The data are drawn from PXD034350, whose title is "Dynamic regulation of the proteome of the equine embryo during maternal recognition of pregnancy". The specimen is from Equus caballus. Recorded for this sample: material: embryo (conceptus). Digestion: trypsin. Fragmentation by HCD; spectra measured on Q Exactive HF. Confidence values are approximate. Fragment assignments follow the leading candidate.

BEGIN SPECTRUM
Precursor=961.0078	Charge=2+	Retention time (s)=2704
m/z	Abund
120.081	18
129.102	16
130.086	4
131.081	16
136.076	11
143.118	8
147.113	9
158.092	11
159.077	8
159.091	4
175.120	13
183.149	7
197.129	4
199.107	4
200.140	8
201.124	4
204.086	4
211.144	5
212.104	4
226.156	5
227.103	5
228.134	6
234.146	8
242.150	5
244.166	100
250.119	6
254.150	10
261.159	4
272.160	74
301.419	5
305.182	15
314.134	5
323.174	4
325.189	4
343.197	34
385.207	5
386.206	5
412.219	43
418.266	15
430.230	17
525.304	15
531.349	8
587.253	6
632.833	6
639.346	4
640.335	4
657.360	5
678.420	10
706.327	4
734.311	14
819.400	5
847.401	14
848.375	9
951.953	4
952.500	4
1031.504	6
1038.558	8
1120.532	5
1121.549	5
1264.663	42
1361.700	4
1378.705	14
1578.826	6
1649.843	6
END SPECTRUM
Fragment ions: 120.081 -> Imm-F, 129.102 -> y(1)-H2O, 130.086 -> y(1)-NH3, 131.081 -> a(1), 147.113 -> y(1), 159.077 -> b(1), 199.107 -> internal PE-CO, 200.140 -> internal LN-CO, 201.124 -> internal SL, 212.104 -> internal NP, 227.103 -> internal PE, 228.134 -> internal LN, 234.146 -> y(2), 244.166 -> a(2), 254.150 -> b(2)-H2O, 261.159 -> internal LF, 272.160 -> b(2), 305.182 -> y(3), 314.134 -> internal PES, 325.189 -> b(3)-H2O, 343.197 -> b(3), 386.206 -> internal ASLN, 412.219 -> b(4)-H2O, 418.266 -> y(4), 430.230 -> b(4), 525.304 -> b(5)-H2O, 531.349 -> y(5), 587.253 -> internal PESC[+57.0215]L, 632.833 -> y(11) 2+, 639.346 -> b(6)-H2O, 640.335 -> b(6)-NH3, 657.360 -> b(6), 678.420 -> y(6), 952.500 -> precursor-NH3 2+, 1038.558 -> y(9), 1264.663 -> y(11), 1378.705 -> y(12), 1578.826 -> y(14), 1649.843 -> y(15)
Peptide call: [+57.0215]-TLASLNPESC[+57.0215]LFIIASK (likely, 80%)